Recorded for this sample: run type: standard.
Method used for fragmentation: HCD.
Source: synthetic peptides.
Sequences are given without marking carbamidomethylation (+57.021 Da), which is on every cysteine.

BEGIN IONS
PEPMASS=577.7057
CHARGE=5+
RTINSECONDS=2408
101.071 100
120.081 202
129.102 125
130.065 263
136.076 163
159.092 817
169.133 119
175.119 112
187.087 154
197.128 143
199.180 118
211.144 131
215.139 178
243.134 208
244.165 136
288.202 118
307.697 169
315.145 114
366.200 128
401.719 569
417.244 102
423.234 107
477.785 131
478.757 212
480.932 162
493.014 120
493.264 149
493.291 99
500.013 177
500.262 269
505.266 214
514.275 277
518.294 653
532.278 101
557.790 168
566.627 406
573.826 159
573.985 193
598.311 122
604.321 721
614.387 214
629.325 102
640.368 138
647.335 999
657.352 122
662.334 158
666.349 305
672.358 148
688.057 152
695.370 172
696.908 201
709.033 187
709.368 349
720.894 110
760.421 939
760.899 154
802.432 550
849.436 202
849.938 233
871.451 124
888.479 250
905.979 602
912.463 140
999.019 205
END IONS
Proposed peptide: GHRPVSPAPGASGLRPCLWQLETELR (confidence 0.99)
Formula: C126H202N40O36S
Calculated monoisotopic mass: 2883.4926 Da
Precursor error: -0.2 ppm
Matched peaks:
101.07 → Q immonium
159.09 → W immonium
169.13 → internal PV-28
175.12 → y1
197.13 → internal PV
215.14 → internal LE-28
243.13 → internal LE
288.20 → y2
315.15 → internal WQ
366.20 → b7^2+
401.72 → b8^2+
417.24 → y3
478.76 → b10^2+
480.93 → b15^3+
505.27 → b11-18^2+
514.28 → b11^2+
518.29 → y4
557.79 → b12^2+
566.63 → b17^3+
604.32 → b18^3+
629.33 → y5-18
647.34 → y5
666.35 → b19^3+
709.03 → b20^3+
709.37 → b20^3+ isotope
720.89 → b15^2+
760.42 → y6
802.43 → b8
849.44 → b17^2+
849.94 → b17^2+ isotope
871.45 → y7-17
888.48 → y7
905.98 → b18^2+
999.02 → b19^2+